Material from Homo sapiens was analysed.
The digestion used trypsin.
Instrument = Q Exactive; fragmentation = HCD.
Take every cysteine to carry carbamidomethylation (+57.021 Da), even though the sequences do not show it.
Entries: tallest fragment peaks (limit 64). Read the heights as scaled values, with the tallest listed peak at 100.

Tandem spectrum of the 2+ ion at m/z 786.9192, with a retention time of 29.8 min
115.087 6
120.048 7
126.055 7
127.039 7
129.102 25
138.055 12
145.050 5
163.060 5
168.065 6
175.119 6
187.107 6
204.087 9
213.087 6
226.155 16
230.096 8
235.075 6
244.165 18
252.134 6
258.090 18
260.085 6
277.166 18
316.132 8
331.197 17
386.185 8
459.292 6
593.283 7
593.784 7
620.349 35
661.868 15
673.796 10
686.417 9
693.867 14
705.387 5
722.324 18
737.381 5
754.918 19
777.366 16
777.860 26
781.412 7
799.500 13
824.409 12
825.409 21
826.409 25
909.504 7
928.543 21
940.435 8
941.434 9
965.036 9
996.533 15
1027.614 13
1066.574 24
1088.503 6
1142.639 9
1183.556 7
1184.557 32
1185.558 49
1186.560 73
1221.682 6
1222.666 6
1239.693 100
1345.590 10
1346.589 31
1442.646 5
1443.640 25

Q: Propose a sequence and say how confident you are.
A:
* VSM(ox)PDVELNLKSPK (high, 99%)

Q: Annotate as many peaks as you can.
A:
  129.102 y1-H2O
  187.107 b2
  226.155 y2-H2O
  244.165 y2
  316.132 b3-H2O
  331.197 y3
  459.292 y4
  620.349 y11++
  661.868 y12-CH4SO++
  686.417 y6
  693.867 y12++
  705.387 y13-CH4SO++
  737.381 y13++
  754.918 p-CH4SO++
  799.500 y7
  928.543 y8
  1027.614 y9
  1142.639 y10
  1221.682 y11-H2O
  1222.666 y11-NH3
  1239.693 y11

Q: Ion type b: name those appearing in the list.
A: b2.

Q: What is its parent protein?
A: Neuroblast differentiation-associated protein AHNAK (AHNAK, Q09666), residues 3415 to 3428.